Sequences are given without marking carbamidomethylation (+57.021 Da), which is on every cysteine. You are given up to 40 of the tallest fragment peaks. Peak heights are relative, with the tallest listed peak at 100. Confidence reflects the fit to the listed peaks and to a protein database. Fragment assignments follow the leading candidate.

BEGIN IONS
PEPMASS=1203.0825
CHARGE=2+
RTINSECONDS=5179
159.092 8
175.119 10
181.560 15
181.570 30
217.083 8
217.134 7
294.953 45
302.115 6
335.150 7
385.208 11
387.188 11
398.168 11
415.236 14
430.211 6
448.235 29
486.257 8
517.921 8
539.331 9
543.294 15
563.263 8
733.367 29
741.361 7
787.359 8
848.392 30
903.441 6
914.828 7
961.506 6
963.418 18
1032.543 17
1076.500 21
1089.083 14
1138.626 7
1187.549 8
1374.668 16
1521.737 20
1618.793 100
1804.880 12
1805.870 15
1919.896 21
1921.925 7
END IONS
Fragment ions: 159.092: Imm-W | 175.119: y1 | 217.083: b2 | 302.115: internal DW | 335.150: y2 | 385.208: internal DIGV | 387.188: b4 | 415.236: internal PFK[Acetyl] | 448.235: y3 | 486.257: b5 | 543.294: internal PFK[Acetyl]Q | 563.263: y4 | 733.367: y5 | 787.359: b7 | 848.392: y6 | 963.418: y7 | 1076.500: y8 | 1187.549: y9-NH3 | 1374.668: y10 | 1521.737: y11 | 1618.793: y12 | 1804.880: y13 | 1805.870: y13 13C | 1919.896: y14
Ranked matches:
1. TDIGVDWPFK[Acetyl]QLDDK[Acetyl]DICR [highly likely]
Modifications: acetylation on K10 and acetylation on K15
Elemental formula: C106H161N27O35S
Precursor error: +5.6 ppm
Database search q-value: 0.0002
From protein: Vacuolar transporter chaperone complex subunit 4 (VTC4, P47075)

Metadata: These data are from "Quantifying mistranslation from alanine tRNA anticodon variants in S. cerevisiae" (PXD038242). Sample source (organism): Saccharomyces cerevisiae. Conditions of this sample: material: cells; medium: medium lacking leucine and uracil. Peptides were generated by digestion with trypsin. Which instrument and fragmentation? Orbitrap Eclipse and HCD.